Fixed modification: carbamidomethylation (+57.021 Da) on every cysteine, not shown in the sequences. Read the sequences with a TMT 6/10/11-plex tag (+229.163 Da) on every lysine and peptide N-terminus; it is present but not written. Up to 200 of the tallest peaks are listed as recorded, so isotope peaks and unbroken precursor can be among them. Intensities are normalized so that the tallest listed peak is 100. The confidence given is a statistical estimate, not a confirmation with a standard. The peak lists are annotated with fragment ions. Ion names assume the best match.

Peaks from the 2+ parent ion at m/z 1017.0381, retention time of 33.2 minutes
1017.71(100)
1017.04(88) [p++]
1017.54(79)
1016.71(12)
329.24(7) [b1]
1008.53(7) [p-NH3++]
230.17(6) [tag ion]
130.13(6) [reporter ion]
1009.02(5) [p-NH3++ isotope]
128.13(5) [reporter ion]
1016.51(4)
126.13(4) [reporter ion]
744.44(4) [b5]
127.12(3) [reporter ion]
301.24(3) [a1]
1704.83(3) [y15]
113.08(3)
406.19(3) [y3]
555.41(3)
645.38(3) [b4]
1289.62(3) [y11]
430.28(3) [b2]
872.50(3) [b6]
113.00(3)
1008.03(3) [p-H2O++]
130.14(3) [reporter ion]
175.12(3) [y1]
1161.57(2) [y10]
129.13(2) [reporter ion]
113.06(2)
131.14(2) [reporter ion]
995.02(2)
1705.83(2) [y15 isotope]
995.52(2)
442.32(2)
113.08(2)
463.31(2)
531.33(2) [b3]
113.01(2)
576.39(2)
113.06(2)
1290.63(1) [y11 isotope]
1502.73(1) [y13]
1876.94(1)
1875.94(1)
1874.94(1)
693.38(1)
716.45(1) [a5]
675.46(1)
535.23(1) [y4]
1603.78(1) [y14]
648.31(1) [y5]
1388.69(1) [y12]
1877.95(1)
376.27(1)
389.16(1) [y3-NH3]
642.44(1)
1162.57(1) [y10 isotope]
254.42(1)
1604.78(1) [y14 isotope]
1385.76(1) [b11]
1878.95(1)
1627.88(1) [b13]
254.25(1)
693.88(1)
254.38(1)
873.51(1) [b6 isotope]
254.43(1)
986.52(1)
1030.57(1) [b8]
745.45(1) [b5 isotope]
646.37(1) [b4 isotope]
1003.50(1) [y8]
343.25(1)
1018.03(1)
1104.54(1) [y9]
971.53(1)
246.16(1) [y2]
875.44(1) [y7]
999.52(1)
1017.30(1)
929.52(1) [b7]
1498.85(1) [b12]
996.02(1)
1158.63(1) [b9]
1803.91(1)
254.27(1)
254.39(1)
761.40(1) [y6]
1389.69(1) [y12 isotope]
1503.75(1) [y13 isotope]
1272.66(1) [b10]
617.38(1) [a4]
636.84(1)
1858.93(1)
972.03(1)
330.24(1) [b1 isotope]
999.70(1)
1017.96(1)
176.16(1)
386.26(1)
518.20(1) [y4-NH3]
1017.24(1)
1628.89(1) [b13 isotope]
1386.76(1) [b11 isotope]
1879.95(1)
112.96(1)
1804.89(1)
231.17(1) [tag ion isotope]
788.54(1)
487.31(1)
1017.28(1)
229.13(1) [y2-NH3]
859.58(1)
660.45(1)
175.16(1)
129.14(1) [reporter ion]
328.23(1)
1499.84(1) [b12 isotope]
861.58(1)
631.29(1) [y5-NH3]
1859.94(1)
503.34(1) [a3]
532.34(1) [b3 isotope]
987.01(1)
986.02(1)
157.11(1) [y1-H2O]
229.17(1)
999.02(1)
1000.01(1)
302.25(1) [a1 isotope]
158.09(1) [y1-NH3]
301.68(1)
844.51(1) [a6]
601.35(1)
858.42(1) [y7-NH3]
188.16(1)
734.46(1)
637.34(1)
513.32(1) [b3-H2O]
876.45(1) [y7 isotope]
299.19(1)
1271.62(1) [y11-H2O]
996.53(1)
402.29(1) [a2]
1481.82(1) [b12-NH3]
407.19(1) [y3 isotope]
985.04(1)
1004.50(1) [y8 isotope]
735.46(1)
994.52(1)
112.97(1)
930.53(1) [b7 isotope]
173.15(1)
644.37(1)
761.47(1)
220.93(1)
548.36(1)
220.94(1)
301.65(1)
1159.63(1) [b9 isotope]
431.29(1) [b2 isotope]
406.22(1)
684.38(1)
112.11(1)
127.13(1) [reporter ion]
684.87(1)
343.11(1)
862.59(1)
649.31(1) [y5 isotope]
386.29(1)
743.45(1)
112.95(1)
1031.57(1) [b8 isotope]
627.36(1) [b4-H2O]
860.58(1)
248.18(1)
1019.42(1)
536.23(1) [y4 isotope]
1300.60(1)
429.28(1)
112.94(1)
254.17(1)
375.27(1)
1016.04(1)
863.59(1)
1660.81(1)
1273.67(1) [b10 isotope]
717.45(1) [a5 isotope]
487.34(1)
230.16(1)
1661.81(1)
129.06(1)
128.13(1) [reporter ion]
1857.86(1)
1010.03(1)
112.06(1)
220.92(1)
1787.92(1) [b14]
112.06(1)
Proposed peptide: VTTNVQGTQNLLECAR
ID confidence: high
PTMs: only the fixed ones
Chemical formula: C81[13C]4H146N25[15N]O29S
Bond coverage: 15 of 15
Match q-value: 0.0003
Peptide ends: one end was not made by the enzyme
Residues whose order the peaks leave open: none

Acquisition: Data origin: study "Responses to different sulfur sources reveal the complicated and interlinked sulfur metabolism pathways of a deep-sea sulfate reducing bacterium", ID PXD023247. Sample origin: Oceanidesulfovibrio marinus. Sample conditions: run type: fraction series; strain: CS1; material: cells. The sample was digested using trypsin. The instrument in this experiment was Q Exactive Plus; ions were fragmented by HCD.